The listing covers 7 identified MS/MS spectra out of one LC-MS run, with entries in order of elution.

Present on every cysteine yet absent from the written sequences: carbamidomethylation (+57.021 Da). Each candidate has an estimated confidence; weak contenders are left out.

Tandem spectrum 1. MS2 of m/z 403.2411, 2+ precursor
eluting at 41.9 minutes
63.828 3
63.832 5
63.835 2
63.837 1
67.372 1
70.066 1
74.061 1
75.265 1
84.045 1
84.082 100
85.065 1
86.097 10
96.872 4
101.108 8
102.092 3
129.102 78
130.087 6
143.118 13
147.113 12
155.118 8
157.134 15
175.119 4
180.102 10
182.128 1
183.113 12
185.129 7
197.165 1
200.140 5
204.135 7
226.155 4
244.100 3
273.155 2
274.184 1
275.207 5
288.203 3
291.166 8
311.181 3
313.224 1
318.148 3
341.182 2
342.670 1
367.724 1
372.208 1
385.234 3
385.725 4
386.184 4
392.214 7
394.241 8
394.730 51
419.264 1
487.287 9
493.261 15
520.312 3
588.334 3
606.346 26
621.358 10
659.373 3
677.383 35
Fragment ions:
| m/z | ion |
|---|---|
| 147.11 | y1 +K |
| 204.14 | y2 +G |
| 291.17 | y3 +S |
| 392.21 | y4 +T |
| 493.26 | y5 +T |
| 606.35 | y6 +L |
| 677.38 | y7 +A |
| 200.14 | b2 +KA |
| 313.22 | b3 +L |
| 659.37 | b7 |
| 129.10 | y1-H2O |
| 130.09 | y1-NH3 |
| 273.16 | y3-H2O |
| 588.33 | y6-H2O |
| 182.13 | b2-H2O |
| 183.11 | b2-NH3 |
| 101.11 | a1 |
| 394.24 | prec-H2O²⁺ |
| 394.73 | prec-NH3²⁺ |
| 157.13 | int(AL-CO) |
| 185.13 | int(AL) |
| 74.06 | imm T |
| 84.08 | imm K-NH3 |
| 86.10 | imm L/I |
Candidates, best first:
1. KALTTSGK | 90%

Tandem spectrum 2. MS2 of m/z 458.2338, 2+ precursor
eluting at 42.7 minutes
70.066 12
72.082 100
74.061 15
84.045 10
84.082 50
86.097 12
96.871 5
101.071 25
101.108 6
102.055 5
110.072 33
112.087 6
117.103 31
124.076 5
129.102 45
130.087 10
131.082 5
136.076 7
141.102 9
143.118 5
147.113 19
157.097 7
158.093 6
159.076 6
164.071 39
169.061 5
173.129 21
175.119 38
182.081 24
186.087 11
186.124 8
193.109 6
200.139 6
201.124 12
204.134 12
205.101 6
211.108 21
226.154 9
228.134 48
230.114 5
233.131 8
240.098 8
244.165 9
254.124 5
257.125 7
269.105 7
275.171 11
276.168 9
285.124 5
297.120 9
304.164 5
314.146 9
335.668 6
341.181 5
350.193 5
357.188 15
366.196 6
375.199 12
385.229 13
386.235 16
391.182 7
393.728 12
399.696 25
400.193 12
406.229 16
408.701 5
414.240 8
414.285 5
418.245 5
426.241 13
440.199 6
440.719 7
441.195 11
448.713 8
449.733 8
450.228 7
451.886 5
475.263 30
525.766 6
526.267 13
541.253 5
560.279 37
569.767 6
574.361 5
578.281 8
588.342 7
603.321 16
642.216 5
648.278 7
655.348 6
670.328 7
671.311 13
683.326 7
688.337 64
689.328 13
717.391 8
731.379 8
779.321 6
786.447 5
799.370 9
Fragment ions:
| m/z | ion |
|---|---|
| 175.12 | y1 +R |
| 304.16 | y2 +E |
| 375.20 | y3 +A |
| 560.28 | y5 +GQ |
| 688.34 | y6 +Q |
| 408.70 | y7²⁺ +Q |
| 228.13 | b2 +VQ |
| 158.09 | y1-NH3 |
| 357.19 | y3-H2O |
| 670.33 | y6-H2O |
| 671.31 | y6-NH3 |
| 335.67 | y6-H2O²⁺ |
| 799.37 | y7-NH3 |
| 399.70 | y7-H2O²⁺ |
| 400.19 | y7-NH3²⁺ |
| 211.11 | b2-NH3 |
| 200.14 | a2 |
| 257.13 | int(GQA) |
| 72.08 | imm V |
| 84.05 | imm E-H2O |
| 101.07 | imm Q |
| 102.06 | imm E |
| 112.09 | imm R-NH3 |
Candidates, best first:
1. VQQGQAER | 90%
Likely co-fragmented peptide: ANQQGGSVR, charge 2, m/z 458.73; its peaks: b2 186.09, b3 314.15, y5 475.26, y6 603.32, y7 731.38

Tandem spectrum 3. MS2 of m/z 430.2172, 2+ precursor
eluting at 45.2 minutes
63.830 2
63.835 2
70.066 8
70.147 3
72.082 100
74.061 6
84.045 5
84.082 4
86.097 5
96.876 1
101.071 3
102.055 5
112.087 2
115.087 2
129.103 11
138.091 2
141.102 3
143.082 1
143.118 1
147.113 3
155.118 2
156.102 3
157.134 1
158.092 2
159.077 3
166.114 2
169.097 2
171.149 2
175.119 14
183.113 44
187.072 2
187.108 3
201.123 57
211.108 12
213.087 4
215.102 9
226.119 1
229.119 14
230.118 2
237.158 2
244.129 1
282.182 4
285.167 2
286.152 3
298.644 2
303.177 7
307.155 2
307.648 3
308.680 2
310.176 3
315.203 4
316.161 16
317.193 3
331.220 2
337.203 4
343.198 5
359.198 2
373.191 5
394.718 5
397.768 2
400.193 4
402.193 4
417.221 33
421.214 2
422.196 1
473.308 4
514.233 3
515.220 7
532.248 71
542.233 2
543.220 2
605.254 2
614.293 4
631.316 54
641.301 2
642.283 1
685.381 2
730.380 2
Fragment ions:
| m/z | ion |
|---|---|
| 175.12 | y1 +R |
| 303.18 | y2 +Q |
| 417.22 | y3 +N |
| 532.25 | y4 +D |
| 631.32 | y5 +V |
| 316.16 | y5²⁺ |
| 730.38 | y6 +V |
| 229.12 | b2 +EV |
| 158.09 | y1-NH3 |
| 285.17 | y2-H2O |
| 286.15 | y2-NH3 |
| 400.19 | y3-NH3 |
| 514.23 | y4-H2O |
| 515.22 | y4-NH3 |
| 614.29 | y5-NH3 |
| 307.16 | y5-H2O²⁺ |
| 307.65 | y5-NH3²⁺ |
| 211.11 | b2-H2O |
| 310.18 | b3-H2O |
| 102.06 | a1 |
| 201.12 | a2 |
| 421.21 | prec-H2O²⁺ |
| 187.11 | int(VD-CO) |
| 215.10 | int(VD) |
| 72.08 | imm V |
| 84.05 | imm E-H2O |
| 101.07 | imm Q |
| 112.09 | imm R-NH3 |
Candidates, best first:
1. EVVDNQR | 99%

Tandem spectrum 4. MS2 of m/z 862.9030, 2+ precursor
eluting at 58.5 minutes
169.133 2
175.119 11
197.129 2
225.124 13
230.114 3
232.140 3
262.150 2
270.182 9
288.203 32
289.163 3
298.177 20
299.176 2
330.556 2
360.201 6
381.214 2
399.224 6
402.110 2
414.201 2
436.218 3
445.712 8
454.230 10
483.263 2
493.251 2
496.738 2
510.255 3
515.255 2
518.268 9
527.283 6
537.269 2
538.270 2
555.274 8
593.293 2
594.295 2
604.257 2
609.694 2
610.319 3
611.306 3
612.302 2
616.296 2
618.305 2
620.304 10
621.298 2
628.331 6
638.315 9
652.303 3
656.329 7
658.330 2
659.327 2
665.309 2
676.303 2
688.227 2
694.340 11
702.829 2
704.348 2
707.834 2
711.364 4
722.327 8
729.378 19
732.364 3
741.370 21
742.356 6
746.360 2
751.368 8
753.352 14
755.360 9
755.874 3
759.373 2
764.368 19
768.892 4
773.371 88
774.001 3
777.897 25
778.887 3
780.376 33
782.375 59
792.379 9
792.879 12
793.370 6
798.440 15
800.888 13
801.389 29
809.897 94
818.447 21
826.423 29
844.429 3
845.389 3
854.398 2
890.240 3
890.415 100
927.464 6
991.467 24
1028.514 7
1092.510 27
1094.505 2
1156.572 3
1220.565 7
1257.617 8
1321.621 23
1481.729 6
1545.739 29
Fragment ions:
| m/z | ion |
|---|---|
| 175.12 | y1 +R |
| 289.16 | y2 +N |
| 360.20 | y3 +A |
| 518.27 | y5 +SA |
| 665.31 | y6 +M(+15.99) |
| 722.33 | y7 +G |
| 793.37 | y8 +A |
| 890.42 | y9 +P |
| 445.71 | y9²⁺ |
| 991.47 | y10 +T |
| 1092.51 | y11 +T |
| 1220.57 | y12 +Q |
| 1321.62 | y13 +T |
| 658.33 | y7-CH4SO |
| 826.42 | y9-CH4SO |
| 927.46 | y10-CH4SO |
| 1028.51 | y11-CH4SO |
| 1156.57 | y12-CH4SO |
| 1257.62 | y13-CH4SO |
| 652.30 | y13-H2O²⁺ |
| 702.83 | y14-H2O²⁺ |
| 759.37 | y15-H2O²⁺ |
| 854.40 | prec-NH3²⁺ |
| 230.11 | int(SAA) |
Candidates, best first:
1. (+42.01)-M(+15.99)LTTQTTPAGM(+15.99)SAANR | 99%

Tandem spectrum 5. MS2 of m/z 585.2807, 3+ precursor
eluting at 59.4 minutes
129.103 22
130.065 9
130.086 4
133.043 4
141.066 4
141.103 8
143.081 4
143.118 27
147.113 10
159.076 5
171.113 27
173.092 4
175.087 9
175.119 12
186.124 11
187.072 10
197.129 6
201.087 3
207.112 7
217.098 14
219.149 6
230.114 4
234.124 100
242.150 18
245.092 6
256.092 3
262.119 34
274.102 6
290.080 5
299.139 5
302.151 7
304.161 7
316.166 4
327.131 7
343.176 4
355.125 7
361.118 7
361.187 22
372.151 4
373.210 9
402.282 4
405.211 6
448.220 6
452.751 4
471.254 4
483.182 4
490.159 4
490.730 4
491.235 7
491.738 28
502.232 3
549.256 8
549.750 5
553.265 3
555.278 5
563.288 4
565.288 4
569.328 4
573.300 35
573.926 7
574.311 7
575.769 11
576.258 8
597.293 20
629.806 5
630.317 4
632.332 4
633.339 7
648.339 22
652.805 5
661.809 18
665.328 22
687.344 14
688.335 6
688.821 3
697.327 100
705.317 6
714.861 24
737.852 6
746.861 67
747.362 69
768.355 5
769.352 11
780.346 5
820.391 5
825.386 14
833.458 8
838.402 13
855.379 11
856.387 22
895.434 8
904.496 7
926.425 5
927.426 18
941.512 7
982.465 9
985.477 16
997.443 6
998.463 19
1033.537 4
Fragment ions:
| m/z | ion |
|---|---|
| 147.11 | y1 +K |
| 648.34 | y5 |
| 833.46 | y7 +GK |
| 904.50 | y8 +A |
| 452.75 | y8²⁺ |
| 1033.54 | y9 +E |
| 661.81 | y11²⁺ +EC |
| 697.33 | y12²⁺ +A |
| 746.86 | y13²⁺ +V |
| 820.39 | y14²⁺ +F |
| 262.12 | b2 +NF |
| 361.19 | b3 +V |
| 129.10 | y1-H2O |
| 130.09 | y1-NH3 |
| 629.81 | y11-CH4SO²⁺ |
| 652.81 | y11-H2O²⁺ |
| 665.33 | y12-CH4SO²⁺ |
| 714.86 | y13-CH4SO²⁺ |
| 737.85 | y13-H2O²⁺ |
| 245.09 | b2-NH3 |
| 343.18 | b3-H2O |
| 234.12 | a2 |
| 361.12 | int(AEC) |
| 490.16 | int(AECE) |
| 502.23 | int(KPEM(+15.99)) |
| 133.04 | imm C(cam) |
| 747.36 | y13²⁺ iso1 |
Candidates, best first:
1. NFVAECEAGKPEM(+15.99)KK | 99%
Likely co-fragmented peptide: GLAASSQNEYK, charge 2, m/z 584.29; its peaks: b2 171.11, b3 242.15, y4 553.27, y6 768.36, y8 926.43

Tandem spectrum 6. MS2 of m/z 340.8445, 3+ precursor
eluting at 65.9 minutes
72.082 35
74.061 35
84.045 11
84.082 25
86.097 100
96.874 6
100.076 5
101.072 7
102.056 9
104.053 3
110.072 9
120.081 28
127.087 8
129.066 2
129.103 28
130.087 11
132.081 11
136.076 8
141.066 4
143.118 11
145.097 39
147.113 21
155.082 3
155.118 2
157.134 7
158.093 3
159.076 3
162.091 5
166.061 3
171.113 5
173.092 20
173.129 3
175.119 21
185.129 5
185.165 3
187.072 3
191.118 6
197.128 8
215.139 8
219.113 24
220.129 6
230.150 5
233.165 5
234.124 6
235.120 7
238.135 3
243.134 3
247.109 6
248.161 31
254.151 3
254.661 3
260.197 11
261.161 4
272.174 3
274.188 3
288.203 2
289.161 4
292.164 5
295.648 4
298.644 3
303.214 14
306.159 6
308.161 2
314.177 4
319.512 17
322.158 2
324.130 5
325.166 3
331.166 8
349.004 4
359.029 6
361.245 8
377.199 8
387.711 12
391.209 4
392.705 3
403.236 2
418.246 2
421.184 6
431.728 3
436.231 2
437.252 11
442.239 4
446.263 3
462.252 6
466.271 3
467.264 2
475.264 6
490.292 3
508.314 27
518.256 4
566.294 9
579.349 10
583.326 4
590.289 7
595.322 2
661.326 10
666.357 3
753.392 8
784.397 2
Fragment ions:
| m/z | ion |
|---|---|
| 147.11 | y1 +K |
| 74.06 | y1²⁺ |
| 248.16 | y2 +T |
| 361.25 | y3 +I |
| 490.29 | y4 +E |
| 314.18 | y5²⁺ +H |
| 387.71 | y6²⁺ +F |
| 247.11 | b2 +M(+15.99)V |
| 129.10 | y1-H2O |
| 130.09 | y1-NH3 |
| 230.15 | y2-H2O |
| 219.11 | a2 |
| 319.51 | prec-CH4SO³⁺ |
| 72.08 | imm V |
| 84.05 | imm E-H2O |
| 84.08 | imm K-NH3 |
| 86.10 | imm L/I |
| 102.06 | imm E |
| 104.05 | imm M |
| 110.07 | imm H |
| 120.08 | imm F |
Candidates, best first:
1. M(+15.99)VFHEITK | 99%

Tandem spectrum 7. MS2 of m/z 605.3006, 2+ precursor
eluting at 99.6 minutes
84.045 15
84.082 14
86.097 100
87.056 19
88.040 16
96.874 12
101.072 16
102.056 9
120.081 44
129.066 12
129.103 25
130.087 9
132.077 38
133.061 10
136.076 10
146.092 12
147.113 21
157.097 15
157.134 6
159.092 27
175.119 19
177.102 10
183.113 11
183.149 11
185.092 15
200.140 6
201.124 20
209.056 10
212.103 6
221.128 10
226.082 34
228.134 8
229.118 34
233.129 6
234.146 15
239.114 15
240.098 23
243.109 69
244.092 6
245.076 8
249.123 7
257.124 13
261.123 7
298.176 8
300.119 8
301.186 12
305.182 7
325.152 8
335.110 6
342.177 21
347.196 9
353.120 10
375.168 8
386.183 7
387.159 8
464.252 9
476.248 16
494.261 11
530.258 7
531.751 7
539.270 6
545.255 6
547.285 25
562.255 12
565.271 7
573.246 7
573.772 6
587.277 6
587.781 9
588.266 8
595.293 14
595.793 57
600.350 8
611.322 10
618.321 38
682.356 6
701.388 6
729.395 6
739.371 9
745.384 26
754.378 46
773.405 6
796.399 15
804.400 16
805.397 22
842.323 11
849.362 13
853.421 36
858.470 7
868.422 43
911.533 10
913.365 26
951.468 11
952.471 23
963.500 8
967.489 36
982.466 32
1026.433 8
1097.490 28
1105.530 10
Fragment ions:
| m/z | ion |
|---|---|
| 147.11 | y1 +K |
| 347.20 | y3 +AE |
| 494.26 | y4 +F |
| 754.38 | y6 +PY |
| 868.42 | y7 +N |
| 967.49 | y8 +V |
| 243.11 | b2 +NQ |
| 342.18 | b3 +V |
| 129.10 | y1-H2O |
| 130.09 | y1-NH3 |
| 476.25 | y4-H2O |
| 539.27 | y9-H2O²⁺ |
| 226.08 | b2-NH3 |
| 325.15 | b3-NH3 |
| 87.06 | a1 |
| 375.17 | int(NPY) |
| 84.05 | imm E-H2O |
| 84.08 | imm K-NH3 |
| 101.07 | imm Q |
| 102.06 | imm E |
| 120.08 | imm F |
| 136.08 | imm Y |
Candidates, best first:
1. NQVNPYFAEK | 99%

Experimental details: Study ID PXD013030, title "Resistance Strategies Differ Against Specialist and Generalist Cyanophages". The study examines how naturally resistant marine Synechococcus cyanobacteria resist infection by specialist and generalist cyanophages, and whether resistance acts outside the cell (blocking entry) or inside it (arrest during infection). Proteomics was run on cyanobacterial cultures infected with cyanophages, plus an uninfected culture. The sample: organism: Synechococcus; treatment: cyanophage infection. Enzyme used for proteolysis: trypsin. The measurements used Q Exactive as the mass spectrometer and HCD for fragmentation.